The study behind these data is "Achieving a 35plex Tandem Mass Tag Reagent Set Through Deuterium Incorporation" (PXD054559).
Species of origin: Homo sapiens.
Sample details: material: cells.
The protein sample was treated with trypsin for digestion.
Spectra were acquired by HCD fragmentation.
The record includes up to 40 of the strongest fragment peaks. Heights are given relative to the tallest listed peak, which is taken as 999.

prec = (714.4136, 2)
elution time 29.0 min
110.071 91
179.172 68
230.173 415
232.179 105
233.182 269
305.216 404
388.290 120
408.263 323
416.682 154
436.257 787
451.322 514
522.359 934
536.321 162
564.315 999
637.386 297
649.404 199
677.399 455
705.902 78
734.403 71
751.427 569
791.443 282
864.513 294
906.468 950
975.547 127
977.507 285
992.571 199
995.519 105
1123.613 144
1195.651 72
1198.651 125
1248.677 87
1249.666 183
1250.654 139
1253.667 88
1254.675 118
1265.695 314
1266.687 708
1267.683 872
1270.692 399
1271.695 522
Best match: [TMTpro]-MQINDAK[TMTpro]
P(correct): 0.99
PTMs: a TMTpro tag on the N-terminus and a TMTpro tag on K7 | Theoretical neutral mass: 1426.8099 Da | Precursor mass error: +1.9 ppm | Intensity explained: 61% | Bonds covered: 6 of 6 | Protein match: U3 small nucleolar ribonucleoprotein protein MPP10 (MPHOSPH10, O00566) | Neutral mass: 1426.813 Da
Peaks accounted for: b2 = 564.315; b5 = 906.468; y2 = 522.359; b1 = 436.257; y4 = 751.427; y1 = 451.322; b3 = 677.399; whole tag = 305.216; a1 = 408.263; y3 = 637.386; y5 = 864.513; b6 = 977.507; b4 = 791.443; a3 = 649.404; y6 = 992.571; a2 = 536.321; y6-NH3 = 975.547; parent-NH3^2 = 705.902; y4-NH3 = 734.403